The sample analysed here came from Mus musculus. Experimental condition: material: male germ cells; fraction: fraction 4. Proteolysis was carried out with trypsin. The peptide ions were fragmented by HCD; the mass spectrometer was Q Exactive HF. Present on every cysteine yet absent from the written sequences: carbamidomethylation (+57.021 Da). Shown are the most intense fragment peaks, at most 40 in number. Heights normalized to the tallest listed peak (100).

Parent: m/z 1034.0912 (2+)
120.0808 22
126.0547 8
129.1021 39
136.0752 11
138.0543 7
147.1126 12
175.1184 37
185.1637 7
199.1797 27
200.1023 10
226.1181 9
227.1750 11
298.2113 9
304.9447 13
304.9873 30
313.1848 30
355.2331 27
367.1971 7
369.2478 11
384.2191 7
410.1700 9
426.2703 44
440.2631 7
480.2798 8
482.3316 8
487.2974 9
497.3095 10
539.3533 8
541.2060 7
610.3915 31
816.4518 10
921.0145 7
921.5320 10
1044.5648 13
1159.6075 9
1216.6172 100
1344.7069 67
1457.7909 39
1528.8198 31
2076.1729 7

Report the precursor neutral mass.
By the relation M = (m/z − 1.00728) × 2, M is 2066.168 Da.

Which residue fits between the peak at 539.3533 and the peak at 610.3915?
gap=71.0382; residue=alanine (A); residue mass=71.0371

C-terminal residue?
Arginine (R).

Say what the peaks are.
175.1184,y1 +R
487.2974,y4 +AIQ
816.4518,y7 +SIE
1044.5648,y9 +VE
1216.6172,y11 +GD
1344.7069,y12 +K
1457.7909,y13 +L
1528.8198,y14 +A
921.0145,y17(2+) +QAL
227.1750,b2 +LI
355.2331,b3 +Q
426.2703,b4 +A
539.3533,b5 +L
610.3915,b6 +A
199.1797,a2
200.1023,internal-QA
298.2113,internal-LAL
313.1848,internal-IQA
369.2478,internal-ALAL

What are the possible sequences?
{"LIQALALKGDVESIEAIQR": "99%"}

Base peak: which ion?
The peak at m/z 1216.6172 comes from y11, that is, the last 11 residues (GDVESIEAIQR), charge 1+.

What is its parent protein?
Leucine-rich PPR motif-containing protein, mitochondrial (Lrpprc, Q6PB66), residues 1144 to 1162.